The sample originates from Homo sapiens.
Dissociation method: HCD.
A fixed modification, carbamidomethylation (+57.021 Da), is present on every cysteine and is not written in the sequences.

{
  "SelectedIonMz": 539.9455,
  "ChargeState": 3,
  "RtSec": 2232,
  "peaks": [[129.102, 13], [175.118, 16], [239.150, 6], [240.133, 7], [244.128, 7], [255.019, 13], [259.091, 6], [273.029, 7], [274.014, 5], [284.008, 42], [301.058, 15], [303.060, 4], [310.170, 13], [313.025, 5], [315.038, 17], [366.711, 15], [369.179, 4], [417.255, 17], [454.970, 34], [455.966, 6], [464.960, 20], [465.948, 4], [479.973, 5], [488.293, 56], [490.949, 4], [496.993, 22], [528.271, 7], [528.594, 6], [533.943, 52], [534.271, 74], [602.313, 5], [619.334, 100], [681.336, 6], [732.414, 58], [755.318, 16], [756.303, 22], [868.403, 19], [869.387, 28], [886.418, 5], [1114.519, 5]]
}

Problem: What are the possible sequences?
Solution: QKEEEEILMANKR (99%)

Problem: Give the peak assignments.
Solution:
175.12	y1
239.15	b2-H2O
240.13	b2-NH3
259.09	EE internal
310.17	y5(2+)
366.71	y6(2+)
369.18	b3-NH3
417.26	y3
488.29	y4
533.94	p-H2O(3+)
534.27	p-NH3(3+)
602.31	y5-NH3
619.33	y5
681.34	y11(2+)
732.41	y6
755.32	b6-H2O
756.30	b6-NH3
868.40	b7-H2O
869.39	b7-NH3
886.42	b7

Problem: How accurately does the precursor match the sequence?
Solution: Using the theoretical m/z of 539.9470, one obtains an error of -2.8 ppm.

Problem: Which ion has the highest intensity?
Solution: m/z 619.334 corresponds to y5, i.e. the last 5 residues (MANKR), charge 1+.